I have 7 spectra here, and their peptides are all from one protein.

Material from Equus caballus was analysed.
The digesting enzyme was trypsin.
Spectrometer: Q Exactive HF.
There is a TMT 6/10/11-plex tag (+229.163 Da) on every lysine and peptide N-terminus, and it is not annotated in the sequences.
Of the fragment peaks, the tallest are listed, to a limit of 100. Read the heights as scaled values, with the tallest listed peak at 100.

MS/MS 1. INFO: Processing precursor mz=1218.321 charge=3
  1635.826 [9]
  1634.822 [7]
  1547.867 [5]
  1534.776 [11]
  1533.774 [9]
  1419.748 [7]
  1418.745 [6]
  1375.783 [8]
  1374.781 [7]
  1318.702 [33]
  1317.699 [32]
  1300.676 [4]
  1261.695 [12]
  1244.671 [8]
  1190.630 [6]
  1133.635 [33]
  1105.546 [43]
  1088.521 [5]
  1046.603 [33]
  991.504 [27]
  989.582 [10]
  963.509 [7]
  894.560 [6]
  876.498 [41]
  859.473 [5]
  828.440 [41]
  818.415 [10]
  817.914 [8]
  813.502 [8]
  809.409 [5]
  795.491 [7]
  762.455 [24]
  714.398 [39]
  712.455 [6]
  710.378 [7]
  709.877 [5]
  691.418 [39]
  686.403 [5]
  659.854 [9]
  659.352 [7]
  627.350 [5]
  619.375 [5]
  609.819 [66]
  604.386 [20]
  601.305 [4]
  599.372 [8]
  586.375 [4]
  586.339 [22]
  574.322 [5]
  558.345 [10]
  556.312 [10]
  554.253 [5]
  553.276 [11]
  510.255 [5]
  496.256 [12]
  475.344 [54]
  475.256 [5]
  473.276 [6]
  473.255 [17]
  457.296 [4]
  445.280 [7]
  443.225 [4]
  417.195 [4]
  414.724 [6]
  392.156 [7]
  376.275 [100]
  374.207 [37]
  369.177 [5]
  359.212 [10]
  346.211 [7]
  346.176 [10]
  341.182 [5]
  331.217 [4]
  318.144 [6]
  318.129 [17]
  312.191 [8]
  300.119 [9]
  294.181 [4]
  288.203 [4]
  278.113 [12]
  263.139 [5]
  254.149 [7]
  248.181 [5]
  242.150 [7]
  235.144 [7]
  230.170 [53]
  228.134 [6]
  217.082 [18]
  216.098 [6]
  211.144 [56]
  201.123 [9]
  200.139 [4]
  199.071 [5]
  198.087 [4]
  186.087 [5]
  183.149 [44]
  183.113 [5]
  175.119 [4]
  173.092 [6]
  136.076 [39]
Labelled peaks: 376.275 -> y1 +K; 475.344 -> y2 +V; 604.386 -> y3 +E; 691.418 -> y4 +S; 346.211 -> y4 2+; 762.455 -> y5 +A; 876.498 -> y6 +N; 989.582 -> y7 +I; 1046.603 -> y8 +G; 1133.635 -> y9 +S; 1261.695 -> y10 +Q; 1374.781 -> y11 +L; 359.212 -> b1 +E; 473.255 -> b2 +N; 586.339 -> b3 +L; 714.398 -> b4 +Q; 828.440 -> b5 +N; 991.504 -> b6 +Y; 1105.546 -> b7 +N; 1317.699 -> b9 +LV; 1418.745 -> b10 +T; 1533.774 -> b11 +D; 1634.822 -> b12 +T; 586.375 -> y3-H2O; 294.181 -> y3-NH3 2+; 859.473 -> y6-NH3; 1244.671 -> y10-NH3; 1088.521 -> b7-NH3; 1300.676 -> b9-NH3; 331.217 -> a1; 558.345 -> a3; 686.403 -> a4; 963.509 -> a6; 173.092 -> int(TA); 183.113 -> int(VT-H2O); 183.149 -> int(PL-CO); 186.087 -> int(NA); 198.087 -> int(QS-H2O); 199.071 -> int(TD-H2O); 200.139 -> int(NL-CO); 201.123 -> int(VT); 211.144 -> int(PL); 216.098 -> int(QS); 217.082 -> int(TD); 228.134 -> int(NL); 235.144 -> int(YV-CO); 242.150 -> int(LQ); 263.139 -> int(YV); 278.113 -> int(NY); 300.119 -> int(TDT-H2O); 312.191 -> int(TPL); 318.129 -> int(TDT); 374.207 -> int(PLY); 392.156 -> int(NYN); 417.195 -> int(VTDT); 473.276 -> int(PLYV); 475.256 -> int(TPLY); 574.322 -> int(PLYVT); 136.076 -> immonium Y; 230.170 -> cleaved tag; 1318.702 -> b9 isotope; 1375.783 -> y11 isotope; 1419.748 -> b10 isotope; 1534.776 -> b11 isotope; 1635.826 -> b12 isotope
Rank 1: ENLQNYNLVTDTPLYVTALQSGINASEVK
Match probability: 0.99
Not ruled out: none

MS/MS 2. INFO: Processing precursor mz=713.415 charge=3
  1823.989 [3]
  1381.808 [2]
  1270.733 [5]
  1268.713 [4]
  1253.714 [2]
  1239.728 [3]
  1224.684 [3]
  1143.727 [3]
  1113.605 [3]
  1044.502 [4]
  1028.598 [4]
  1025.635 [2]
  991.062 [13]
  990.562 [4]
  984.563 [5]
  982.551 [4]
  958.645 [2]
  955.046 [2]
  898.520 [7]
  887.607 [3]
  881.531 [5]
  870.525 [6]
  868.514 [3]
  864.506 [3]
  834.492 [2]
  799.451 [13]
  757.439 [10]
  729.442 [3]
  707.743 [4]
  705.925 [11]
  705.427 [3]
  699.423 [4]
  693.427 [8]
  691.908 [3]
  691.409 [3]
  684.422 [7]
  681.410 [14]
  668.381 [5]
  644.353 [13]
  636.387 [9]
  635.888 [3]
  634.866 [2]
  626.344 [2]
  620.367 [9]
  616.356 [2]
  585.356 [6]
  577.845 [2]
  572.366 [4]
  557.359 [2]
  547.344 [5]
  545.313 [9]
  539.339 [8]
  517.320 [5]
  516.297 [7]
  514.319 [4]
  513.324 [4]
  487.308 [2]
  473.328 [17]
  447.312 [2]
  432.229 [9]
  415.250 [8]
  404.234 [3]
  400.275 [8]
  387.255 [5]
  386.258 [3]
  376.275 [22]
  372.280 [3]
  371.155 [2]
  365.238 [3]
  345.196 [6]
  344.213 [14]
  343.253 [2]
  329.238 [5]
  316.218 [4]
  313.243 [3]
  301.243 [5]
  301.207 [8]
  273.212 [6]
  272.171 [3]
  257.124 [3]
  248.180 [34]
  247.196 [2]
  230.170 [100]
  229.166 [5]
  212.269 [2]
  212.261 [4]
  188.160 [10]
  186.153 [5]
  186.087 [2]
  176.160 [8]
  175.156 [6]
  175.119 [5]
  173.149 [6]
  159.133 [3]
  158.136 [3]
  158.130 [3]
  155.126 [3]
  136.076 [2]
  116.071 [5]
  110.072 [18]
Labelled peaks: 376.275 -> y1 +K; 539.339 -> y2 +Y; 668.381 -> y3 +E; 1025.635 -> y4 +K; 513.324 -> y4 2+; 577.845 -> y5 2+ +E; 1268.713 -> y6 +N; 634.866 -> y6 2+; 1381.808 -> y7 +L; 691.409 -> y7 2+; 344.213 -> b1 +N; 415.250 -> b2 +A; 516.297 -> b3 +T; 644.353 -> b4 +Q; 757.439 -> b5 +I; 870.525 -> b6 +L; 984.563 -> b7 +N; 1113.605 -> b8 +E; 626.344 -> b4-H2O; 316.218 -> a1; 387.255 -> a2; 729.442 -> a5; 707.743 -> p-NH3 3+; 136.076 -> immonium Y; 230.170 -> cleaved tag; 691.908 -> y7 2+ isotope
Rank 1: NATQILNEKEYK
Match probability: 0.99
Not ruled out: none

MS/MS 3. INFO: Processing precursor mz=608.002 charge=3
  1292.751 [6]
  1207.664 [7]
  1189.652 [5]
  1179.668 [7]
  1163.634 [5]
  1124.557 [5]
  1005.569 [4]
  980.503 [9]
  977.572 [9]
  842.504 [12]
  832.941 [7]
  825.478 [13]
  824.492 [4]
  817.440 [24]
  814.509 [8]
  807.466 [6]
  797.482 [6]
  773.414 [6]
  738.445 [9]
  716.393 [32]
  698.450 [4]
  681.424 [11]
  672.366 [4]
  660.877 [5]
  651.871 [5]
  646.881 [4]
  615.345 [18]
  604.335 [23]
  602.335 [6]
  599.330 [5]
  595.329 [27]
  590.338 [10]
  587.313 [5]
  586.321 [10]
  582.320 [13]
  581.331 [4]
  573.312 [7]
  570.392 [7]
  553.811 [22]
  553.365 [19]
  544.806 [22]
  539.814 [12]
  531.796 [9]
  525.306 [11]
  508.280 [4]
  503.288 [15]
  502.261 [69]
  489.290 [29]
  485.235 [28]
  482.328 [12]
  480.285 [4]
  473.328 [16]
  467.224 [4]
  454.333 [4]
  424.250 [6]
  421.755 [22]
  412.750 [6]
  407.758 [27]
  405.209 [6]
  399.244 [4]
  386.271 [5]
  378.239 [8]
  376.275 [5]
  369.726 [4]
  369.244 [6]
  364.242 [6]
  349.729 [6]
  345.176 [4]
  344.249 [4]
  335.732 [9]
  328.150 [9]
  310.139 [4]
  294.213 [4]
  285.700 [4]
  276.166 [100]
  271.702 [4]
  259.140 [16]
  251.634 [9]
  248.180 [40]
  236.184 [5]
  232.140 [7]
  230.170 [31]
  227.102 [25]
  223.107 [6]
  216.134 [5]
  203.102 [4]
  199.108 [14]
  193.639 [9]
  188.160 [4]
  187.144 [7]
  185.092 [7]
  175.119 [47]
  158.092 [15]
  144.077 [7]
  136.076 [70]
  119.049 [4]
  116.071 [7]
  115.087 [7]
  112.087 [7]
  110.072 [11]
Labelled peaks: 175.119 -> y1 +R; 276.166 -> y2 +T; 405.209 -> y3 +E; 502.261 -> y4 +P; 251.634 -> y4 2+; 615.345 -> y5 +L; 716.393 -> y6 +T; 817.440 -> y7 +T; 980.503 -> y8 +Y; 1124.557 -> y10 +GS; 386.271 -> b1 +R; 193.639 -> b1 2+; 570.392 -> b3 +LA; 285.700 -> b3 2+; 698.450 -> b4 +Q; 349.729 -> b4 2+; 378.239 -> b5 2+ +G; 842.504 -> b6 +S; 421.755 -> b6 2+; 1005.569 -> b7 +Y; 503.288 -> b7 2+; 553.811 -> b8 2+ +T; 1207.664 -> b9 +T; 604.335 -> b9 2+; 660.877 -> b10 2+ +L; 158.092 -> y1-NH3; 259.140 -> y2-NH3; 485.235 -> y4-NH3; 482.328 -> b2-NH3; 553.365 -> b3-NH3; 681.424 -> b4-NH3; 738.445 -> b5-NH3; 369.726 -> b5-NH3 2+; 824.492 -> b6-H2O; 825.478 -> b6-NH3; 412.750 -> b6-H2O 2+; 544.806 -> b8-H2O 2+; 1189.652 -> b9-H2O; 595.329 -> b9-H2O 2+; 651.871 -> b10-H2O 2+; 814.509 -> a6; 977.572 -> a7; 1179.668 -> a9; 602.335 -> p-NH3 3+; 185.092 -> int(TT-H2O); 199.108 -> int(PE-CO); 203.102 -> int(TT); 227.102 -> int(PE); 310.139 -> int(PET-H2O); 328.150 -> int(PET); 112.087 -> immonium R-NH3; 136.076 -> immonium Y; 230.170 -> cleaved tag
Rank 1: RLAQGSYTTLPETR
Match probability: 0.99
Not ruled out: none

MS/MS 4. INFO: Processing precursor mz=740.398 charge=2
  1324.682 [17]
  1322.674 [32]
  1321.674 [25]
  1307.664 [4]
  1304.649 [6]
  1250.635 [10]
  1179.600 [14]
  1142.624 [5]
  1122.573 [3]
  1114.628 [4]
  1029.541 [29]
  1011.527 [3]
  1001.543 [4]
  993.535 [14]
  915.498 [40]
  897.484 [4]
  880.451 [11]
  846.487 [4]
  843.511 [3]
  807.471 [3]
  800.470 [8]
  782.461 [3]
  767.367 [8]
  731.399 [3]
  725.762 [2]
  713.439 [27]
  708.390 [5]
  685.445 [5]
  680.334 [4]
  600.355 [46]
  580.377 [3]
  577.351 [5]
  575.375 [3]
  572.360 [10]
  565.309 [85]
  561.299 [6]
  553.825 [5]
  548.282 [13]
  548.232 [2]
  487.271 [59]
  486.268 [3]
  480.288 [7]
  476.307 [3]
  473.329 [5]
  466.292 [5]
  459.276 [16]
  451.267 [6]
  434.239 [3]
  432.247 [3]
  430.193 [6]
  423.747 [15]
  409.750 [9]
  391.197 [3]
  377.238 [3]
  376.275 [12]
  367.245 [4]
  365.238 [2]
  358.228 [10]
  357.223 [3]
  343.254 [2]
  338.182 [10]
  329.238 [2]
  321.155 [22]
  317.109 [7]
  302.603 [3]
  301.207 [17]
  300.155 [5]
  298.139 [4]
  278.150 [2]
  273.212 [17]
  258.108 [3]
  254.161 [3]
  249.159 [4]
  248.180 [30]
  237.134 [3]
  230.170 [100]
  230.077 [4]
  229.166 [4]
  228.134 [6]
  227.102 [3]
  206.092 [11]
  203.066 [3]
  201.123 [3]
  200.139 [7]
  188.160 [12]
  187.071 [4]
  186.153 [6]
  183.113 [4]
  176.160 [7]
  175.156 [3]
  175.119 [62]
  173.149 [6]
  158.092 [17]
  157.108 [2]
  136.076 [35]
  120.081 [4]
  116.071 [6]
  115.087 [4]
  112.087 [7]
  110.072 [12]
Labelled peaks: 175.119 -> y1 +R; 338.182 -> y2 +Y; 451.267 -> y3 +L; 565.309 -> y4 +N; 680.334 -> y5 +D; 767.367 -> y6 +S; 880.451 -> y7 +L; 993.535 -> y8 +I; 1122.573 -> y9 +E; 1179.600 -> y10 +G; 301.207 -> b1 +A; 358.228 -> b2 +G; 487.271 -> b3 +E; 600.355 -> b4 +I; 713.439 -> b5 +L; 800.470 -> b6 +S; 915.498 -> b7 +D; 1029.541 -> b8 +N; 1142.624 -> b9 +L; 157.108 -> y1-H2O; 158.092 -> y1-NH3; 321.155 -> y2-NH3; 434.239 -> y3-NH3; 548.282 -> y4-NH3; 782.461 -> b6-H2O; 897.484 -> b7-H2O; 1011.527 -> b8-H2O; 273.212 -> a1; 459.276 -> a3; 572.360 -> a4; 685.445 -> a5; 1001.543 -> a8; 1114.628 -> a9; 731.399 -> p-H2O 2+; 183.113 -> int(LS-H2O); 187.071 -> int(GE); 200.139 -> int(NL-CO); 201.123 -> int(LS); 203.066 -> int(SD); 228.134 -> int(NL); 230.077 -> int(DN); 300.155 -> int(GEI); 317.109 -> int(SDN); 391.197 -> int(NLY); 430.193 -> int(LSDN); 112.087 -> immonium R-NH3; 136.076 -> immonium Y; 230.170 -> cleaved tag
Rank 1: AGEILSDNLYR
Match probability: 0.99
Not ruled out: none

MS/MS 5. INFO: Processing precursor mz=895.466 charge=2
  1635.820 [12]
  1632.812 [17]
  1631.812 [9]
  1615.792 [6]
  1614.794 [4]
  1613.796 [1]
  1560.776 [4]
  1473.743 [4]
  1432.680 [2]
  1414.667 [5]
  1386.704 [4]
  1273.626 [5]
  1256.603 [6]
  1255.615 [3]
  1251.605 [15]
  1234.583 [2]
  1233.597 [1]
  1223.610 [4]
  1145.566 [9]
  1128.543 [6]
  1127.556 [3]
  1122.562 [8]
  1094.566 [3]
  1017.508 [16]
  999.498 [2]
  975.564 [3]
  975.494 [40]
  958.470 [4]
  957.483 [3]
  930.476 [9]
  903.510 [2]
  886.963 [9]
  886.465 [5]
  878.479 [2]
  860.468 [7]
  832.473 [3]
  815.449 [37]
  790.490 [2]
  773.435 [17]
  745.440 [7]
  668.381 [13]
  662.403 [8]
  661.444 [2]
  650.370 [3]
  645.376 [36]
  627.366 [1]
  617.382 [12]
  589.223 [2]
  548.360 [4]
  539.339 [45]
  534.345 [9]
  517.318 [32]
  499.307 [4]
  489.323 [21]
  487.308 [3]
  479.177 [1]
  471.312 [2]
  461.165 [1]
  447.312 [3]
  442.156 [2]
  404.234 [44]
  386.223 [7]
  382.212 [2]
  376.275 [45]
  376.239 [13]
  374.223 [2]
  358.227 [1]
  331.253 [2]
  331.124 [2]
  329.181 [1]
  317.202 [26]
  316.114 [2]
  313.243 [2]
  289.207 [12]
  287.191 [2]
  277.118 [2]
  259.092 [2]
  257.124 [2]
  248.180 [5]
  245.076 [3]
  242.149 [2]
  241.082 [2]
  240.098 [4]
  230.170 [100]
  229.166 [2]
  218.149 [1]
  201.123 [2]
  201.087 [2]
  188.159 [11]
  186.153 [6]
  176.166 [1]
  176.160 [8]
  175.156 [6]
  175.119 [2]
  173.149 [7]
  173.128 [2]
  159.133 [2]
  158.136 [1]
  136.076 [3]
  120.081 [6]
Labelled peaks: 376.275 -> y1 +K; 539.339 -> y2 +Y; 668.381 -> y3 +E; 815.449 -> y4 +F; 930.476 -> y5 +D; 1017.508 -> y6 +S; 1145.566 -> y7 +Q; 1273.626 -> y8 +Q; 1386.704 -> y9 +L; 1473.743 -> y10 +S; 317.202 -> b1 +S; 404.234 -> b2 +S; 517.318 -> b3 +L; 645.376 -> b4 +Q; 773.435 -> b5 +Q; 860.468 -> b6 +S; 975.494 -> b7 +D; 1122.562 -> b8 +F; 1251.605 -> b9 +E; 1414.667 -> b10 +Y; 650.370 -> y3-H2O; 999.498 -> y6-H2O; 1127.556 -> y7-H2O; 1128.543 -> y7-NH3; 1255.615 -> y8-H2O; 1256.603 -> y8-NH3; 386.223 -> b2-H2O; 499.307 -> b3-H2O; 627.366 -> b4-H2O; 957.483 -> b7-H2O; 958.470 -> b7-NH3; 1233.597 -> b9-H2O; 1234.583 -> b9-NH3; 289.207 -> a1; 376.239 -> a2; 489.323 -> a3; 617.382 -> a4; 745.440 -> a5; 832.473 -> a6; 1094.566 -> a8; 1223.610 -> a9; 886.465 -> p-H2O 2+; 886.963 -> p-NH3 2+; 173.128 -> int(SL-CO); 201.123 -> int(SL); 242.149 -> int(LQ); 257.124 -> int(QQ); 277.118 -> int(FE); 329.181 -> int(SLQ); 331.124 -> int(QSD); 479.177 -> int(SDFE); 120.081 -> immonium F; 136.076 -> immonium Y; 230.170 -> cleaved tag
Rank 1: SSLQQSDFEYK
Match probability: 0.99
Not ruled out: none

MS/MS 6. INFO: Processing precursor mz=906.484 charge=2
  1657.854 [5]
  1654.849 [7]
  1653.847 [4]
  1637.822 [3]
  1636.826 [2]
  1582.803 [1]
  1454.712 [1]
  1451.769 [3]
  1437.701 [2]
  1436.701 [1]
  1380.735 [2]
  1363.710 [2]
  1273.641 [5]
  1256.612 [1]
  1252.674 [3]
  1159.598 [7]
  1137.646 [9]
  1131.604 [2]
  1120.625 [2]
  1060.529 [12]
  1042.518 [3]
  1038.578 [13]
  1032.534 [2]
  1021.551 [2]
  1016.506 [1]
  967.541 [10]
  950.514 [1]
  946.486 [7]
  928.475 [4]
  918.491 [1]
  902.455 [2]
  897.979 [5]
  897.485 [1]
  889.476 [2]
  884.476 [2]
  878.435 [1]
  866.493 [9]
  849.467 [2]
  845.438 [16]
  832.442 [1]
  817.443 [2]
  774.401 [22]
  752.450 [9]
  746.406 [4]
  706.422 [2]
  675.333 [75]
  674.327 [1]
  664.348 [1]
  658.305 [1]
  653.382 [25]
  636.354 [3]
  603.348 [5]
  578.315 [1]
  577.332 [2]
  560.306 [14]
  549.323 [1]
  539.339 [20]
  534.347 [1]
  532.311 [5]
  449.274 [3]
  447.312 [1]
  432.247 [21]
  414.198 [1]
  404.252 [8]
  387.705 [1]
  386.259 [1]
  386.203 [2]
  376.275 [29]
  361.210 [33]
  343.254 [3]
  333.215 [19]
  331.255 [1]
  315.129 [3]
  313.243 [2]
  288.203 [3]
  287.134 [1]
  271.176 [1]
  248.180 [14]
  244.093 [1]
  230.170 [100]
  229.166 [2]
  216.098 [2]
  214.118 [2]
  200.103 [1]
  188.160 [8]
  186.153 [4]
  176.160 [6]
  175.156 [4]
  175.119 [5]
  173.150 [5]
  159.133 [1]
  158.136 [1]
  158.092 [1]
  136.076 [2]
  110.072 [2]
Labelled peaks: 376.275 -> y1 +K; 539.339 -> y2 +Y; 653.382 -> y3 +N; 752.450 -> y4 +V; 866.493 -> y5 +N; 967.541 -> y6 +T; 1038.578 -> y7 +A; 1137.646 -> y8 +V; 1252.674 -> y9 +D; 1380.735 -> y10 +Q; 1451.769 -> y11 +A; 361.210 -> b1 +M; 432.247 -> b2 +A; 560.306 -> b3 +Q; 675.333 -> b4 +D; 774.401 -> b5 +V; 845.438 -> b6 +A; 946.486 -> b7 +T; 1060.529 -> b8 +N; 1159.598 -> b9 +V; 1273.641 -> b10 +N; 1436.701 -> b11 +Y; 636.354 -> y3-NH3; 849.467 -> y5-NH3; 950.514 -> y6-NH3; 1021.551 -> y7-NH3; 1120.625 -> y8-NH3; 1363.710 -> y10-NH3; 658.305 -> b4-NH3; 928.475 -> b7-H2O; 1042.518 -> b8-H2O; 1256.612 -> b10-NH3; 333.215 -> a1; 404.252 -> a2; 532.311 -> a3; 746.406 -> a5; 817.443 -> a6; 918.491 -> a7; 1032.534 -> a8; 1131.604 -> a9; 897.485 -> p-H2O 2+; 897.979 -> p-NH3 2+; 200.103 -> int(AQ); 214.118 -> int(NV); 216.098 -> int(TN); 244.093 -> int(QD); 287.134 -> int(ATN); 315.129 -> int(AQD); 386.203 -> int(VATN); 414.198 -> int(AQDV); 136.076 -> immonium Y; 230.170 -> cleaved tag; 1437.701 -> b11 isotope
Rank 1: MAQDVATNVNYK
Match probability: 0.99
Not ruled out: none

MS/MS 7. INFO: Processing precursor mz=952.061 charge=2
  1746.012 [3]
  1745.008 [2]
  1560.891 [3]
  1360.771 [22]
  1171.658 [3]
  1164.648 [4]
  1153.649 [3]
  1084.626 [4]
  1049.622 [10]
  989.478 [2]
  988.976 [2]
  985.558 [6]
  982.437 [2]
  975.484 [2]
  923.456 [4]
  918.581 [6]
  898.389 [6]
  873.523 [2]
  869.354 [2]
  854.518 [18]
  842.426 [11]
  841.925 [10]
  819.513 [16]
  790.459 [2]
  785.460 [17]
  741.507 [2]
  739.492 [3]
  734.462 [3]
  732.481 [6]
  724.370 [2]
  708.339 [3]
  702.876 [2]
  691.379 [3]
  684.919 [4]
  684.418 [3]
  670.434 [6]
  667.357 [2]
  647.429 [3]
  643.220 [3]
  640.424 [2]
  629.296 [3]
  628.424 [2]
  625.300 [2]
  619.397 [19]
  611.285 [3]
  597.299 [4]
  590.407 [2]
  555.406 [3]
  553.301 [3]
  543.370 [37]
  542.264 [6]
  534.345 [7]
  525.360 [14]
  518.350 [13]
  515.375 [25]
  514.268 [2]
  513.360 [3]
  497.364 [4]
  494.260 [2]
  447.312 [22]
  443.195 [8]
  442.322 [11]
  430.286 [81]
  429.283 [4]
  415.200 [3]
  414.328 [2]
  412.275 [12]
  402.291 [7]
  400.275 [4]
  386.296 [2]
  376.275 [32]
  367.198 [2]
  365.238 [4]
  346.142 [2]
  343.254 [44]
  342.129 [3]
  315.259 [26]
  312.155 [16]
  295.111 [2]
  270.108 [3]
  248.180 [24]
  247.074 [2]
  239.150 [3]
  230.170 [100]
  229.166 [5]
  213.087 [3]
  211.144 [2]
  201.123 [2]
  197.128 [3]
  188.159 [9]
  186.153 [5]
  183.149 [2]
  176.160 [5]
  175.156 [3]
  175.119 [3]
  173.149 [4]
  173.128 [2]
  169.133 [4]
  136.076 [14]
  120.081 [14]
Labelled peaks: 376.275 -> y1 +K; 447.312 -> y2 +A; 518.350 -> y3 +A; 619.397 -> y4 +T; 732.481 -> y5 +I; 819.513 -> y6 +S; 918.581 -> y7 +V; 1049.622 -> y8 +M; 1164.648 -> y9 +D; 1360.771 -> y11 +PV; 1560.891 -> y13 +SI; 343.254 -> b1 +I; 430.286 -> b2 +S; 543.370 -> b3 +I; 640.424 -> b4 +P; 739.492 -> b5 +V; 854.518 -> b6 +D; 985.558 -> b7 +M; 1084.626 -> b8 +V; 1171.658 -> b9 +S; 412.275 -> b2-H2O; 525.360 -> b3-H2O; 1153.649 -> b9-H2O; 315.259 -> a1; 402.291 -> a2; 515.375 -> a3; 169.133 -> int(PV-CO); 173.128 -> int(SI-CO); 183.149 -> int(IP-CO); 197.128 -> int(PV); 201.123 -> int(SI); 211.144 -> int(IP); 247.074 -> int(DM); 312.155 -> int(PVD); 346.142 -> int(VDM); 443.195 -> int(PVDM); 542.264 -> int(PVDMV); 629.296 -> int(PVDMVS); 230.170 -> cleaved tag
Rank 1: ISIPVDMVSITAAK
Match probability: 0.99
Not ruled out: none

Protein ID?
Nebulin (NEB, F6U1P4).